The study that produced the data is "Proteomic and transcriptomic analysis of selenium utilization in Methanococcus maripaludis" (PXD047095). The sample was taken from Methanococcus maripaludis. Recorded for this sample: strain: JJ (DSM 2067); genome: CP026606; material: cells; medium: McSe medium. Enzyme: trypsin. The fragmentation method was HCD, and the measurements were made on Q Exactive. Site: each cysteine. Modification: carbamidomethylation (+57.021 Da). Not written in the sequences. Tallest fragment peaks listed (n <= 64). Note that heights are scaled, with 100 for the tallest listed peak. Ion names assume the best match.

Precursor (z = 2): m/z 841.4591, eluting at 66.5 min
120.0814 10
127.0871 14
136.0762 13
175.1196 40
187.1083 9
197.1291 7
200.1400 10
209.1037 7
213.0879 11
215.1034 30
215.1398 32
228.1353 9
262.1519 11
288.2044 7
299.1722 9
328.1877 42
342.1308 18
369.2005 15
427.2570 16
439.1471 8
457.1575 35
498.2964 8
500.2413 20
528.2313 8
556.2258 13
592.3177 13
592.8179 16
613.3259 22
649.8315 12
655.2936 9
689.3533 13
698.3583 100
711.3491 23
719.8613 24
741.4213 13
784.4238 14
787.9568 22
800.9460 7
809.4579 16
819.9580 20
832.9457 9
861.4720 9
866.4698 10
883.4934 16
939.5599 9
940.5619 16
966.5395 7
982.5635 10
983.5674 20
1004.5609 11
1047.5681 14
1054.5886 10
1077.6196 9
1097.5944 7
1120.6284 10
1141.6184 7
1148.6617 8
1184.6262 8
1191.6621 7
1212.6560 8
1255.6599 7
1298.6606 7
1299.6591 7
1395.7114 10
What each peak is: 175.1196 -> y(1); 1047.5681 -> y(9); 1184.6262 -> y(10); 592.8179 -> y(10)(2+); 1255.6599 -> y(11); 215.1034 -> b(2); 328.1877 -> b(3); 427.2570 -> b(4); 498.2964 -> b(5); 983.5674 -> y(9)-64; 1120.6284 -> y(10)-64; 1191.6621 -> y(11)-64; 187.1083 -> a(2); 809.4579 -> precursor-64(2+); 832.9457 -> precursor-17(2+)
Match: DVLVAHGAAM[Oxidation]LLK[Carbamyl]ER (very low, 35%)
Neutral mass: 1680.904 Da